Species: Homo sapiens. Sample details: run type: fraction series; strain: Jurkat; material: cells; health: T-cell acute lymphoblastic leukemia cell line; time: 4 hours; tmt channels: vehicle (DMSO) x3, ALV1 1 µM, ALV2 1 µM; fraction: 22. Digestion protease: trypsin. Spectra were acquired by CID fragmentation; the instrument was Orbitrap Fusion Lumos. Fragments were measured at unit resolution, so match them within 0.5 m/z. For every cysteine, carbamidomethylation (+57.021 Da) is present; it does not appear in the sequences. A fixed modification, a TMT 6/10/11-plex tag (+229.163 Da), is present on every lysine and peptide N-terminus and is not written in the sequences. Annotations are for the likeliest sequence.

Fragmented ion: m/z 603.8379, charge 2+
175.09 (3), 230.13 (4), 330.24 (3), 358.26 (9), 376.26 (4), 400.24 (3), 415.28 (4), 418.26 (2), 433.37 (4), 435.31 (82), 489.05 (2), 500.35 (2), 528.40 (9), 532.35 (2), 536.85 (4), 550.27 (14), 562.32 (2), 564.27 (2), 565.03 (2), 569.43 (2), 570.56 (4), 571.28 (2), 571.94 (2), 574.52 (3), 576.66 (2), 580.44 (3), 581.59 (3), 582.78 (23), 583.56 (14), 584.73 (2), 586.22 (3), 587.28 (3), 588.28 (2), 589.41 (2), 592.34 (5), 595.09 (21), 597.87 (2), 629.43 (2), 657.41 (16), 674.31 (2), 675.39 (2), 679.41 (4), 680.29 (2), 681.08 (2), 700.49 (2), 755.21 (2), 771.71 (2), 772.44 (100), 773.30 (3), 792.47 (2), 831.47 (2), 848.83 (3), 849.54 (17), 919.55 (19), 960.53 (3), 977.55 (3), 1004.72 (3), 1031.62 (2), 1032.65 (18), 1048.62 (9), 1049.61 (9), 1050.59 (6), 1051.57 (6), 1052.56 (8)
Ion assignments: {"y1+ +R": 175.09, "y3+ +FL": 435.31, "y4+ +D": 550.27, "y5+ +E": 679.41, "y6+ +L": 792.47, "y7+ +G": 849.54, "b1+ +Q": 358.26, "b2+ +G": 415.28, "b3+ +L": 528.40, "b4+ +E": 657.41, "b5+ +D": 772.44, "b6+ +F": 919.55, "b7+ +L": 1032.65, "y3-NH3+": 418.26, "y4-H2O+": 532.35, "y7-H2O+": 831.47, "a1+": 330.24, "a3+": 500.35, "prec-H2O++": 595.09, "y5+ isotope": 680.29, "b5+ isotope": 773.30}
Best candidate: QGLEDFLR [0.99]
Modified residues: only the fixed ones; Precursor mass error: +0.4 ppm; Bonds covered: 7 of 7; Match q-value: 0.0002; Organism: Homo sapiens; Residues the ladder does not order: none